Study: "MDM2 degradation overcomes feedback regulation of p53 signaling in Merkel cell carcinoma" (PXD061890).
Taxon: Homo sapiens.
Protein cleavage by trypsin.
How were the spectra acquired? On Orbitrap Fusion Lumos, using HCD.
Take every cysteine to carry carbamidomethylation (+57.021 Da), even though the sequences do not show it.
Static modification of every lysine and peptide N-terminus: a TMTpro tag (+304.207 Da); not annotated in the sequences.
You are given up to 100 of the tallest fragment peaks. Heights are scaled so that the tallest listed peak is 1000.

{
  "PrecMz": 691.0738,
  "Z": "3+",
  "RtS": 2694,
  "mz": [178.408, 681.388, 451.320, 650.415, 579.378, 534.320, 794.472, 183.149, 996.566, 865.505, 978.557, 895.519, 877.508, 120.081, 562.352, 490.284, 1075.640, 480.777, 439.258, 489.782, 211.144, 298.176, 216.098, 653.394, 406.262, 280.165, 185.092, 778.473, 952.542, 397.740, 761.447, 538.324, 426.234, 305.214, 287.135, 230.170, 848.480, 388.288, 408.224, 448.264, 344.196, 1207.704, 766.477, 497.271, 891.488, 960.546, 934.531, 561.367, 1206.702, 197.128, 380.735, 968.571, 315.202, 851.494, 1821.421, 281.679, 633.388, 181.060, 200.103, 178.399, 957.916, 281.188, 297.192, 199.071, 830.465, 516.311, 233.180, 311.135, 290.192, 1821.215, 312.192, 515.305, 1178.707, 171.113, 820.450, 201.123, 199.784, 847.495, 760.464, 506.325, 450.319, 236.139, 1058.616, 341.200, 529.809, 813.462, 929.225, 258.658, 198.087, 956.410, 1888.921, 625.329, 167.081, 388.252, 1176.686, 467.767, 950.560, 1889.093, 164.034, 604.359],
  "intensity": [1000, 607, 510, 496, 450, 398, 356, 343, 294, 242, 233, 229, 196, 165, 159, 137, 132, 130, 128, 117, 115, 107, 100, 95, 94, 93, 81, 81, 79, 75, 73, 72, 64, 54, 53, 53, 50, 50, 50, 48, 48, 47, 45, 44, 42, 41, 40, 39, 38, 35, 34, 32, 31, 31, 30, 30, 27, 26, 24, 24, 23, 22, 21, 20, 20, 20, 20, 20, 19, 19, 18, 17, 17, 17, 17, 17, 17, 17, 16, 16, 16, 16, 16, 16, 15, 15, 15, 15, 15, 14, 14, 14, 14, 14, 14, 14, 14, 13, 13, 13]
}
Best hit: TQFLTTPISQAQK
Confidence: 99%
Modified residues: only the fixed ones
Precursor mass error: +1.2 ppm
Explained intensity: 70%
Backbone bonds with an ion: 11 of 12
Protein: E1A-binding protein p400 (EP400, Q96L91)
Species: Homo sapiens
Precursor neutral mass: 2070.200 Da
Order not fixed by the main ion series: P7-I8
Interpreted peaks: 451.32 is y1, 579.38 is y2, 290.19 is y2^2, 650.42 is y3, 778.47 is y4, 865.51 is y5, 1075.64 is y7, 538.32 is y7^2, 1176.69 is y8, 406.26 is b1, 534.32 is b2, 681.39 is b3, 794.47 is b4, 895.52 is b5, 996.57 is b6, 1206.70 is b8, 561.37 is y2-H2O, 562.35 is y2-NH3, 281.68 is y2-NH3^2, 633.39 is y3-NH3, 760.46 is y4-H2O, 761.45 is y4-NH3, 847.50 is y5-H2O, 848.48 is y5-NH3, 1058.62 is y7-NH3, 529.81 is y7-NH3^2, 516.31 is b2-H2O, 877.51 is b5-H2O, 978.56 is b6-H2O, 506.33 is a2, 653.39 is a3, 766.48 is a4, 968.57 is a6, 1178.71 is a8, 183.15 is int. PI-CO, 198.09 is int. SQ-H2O, 200.10 is int. QA, 201.12 is int. IS, 211.14 is int. PI, 216.10 is int. SQ, 280.17 is int. PIS-H2O, 287.14 is int. SQA, 298.18 is int. PIS, 312.19 is int. TPI, 426.23 is int. PISQ, 497.27 is int. PISQA, 625.33 is int. PISQAQ, 120.08 is F immonium, 305.21 is intact tag, 1207.70 is b8 M+1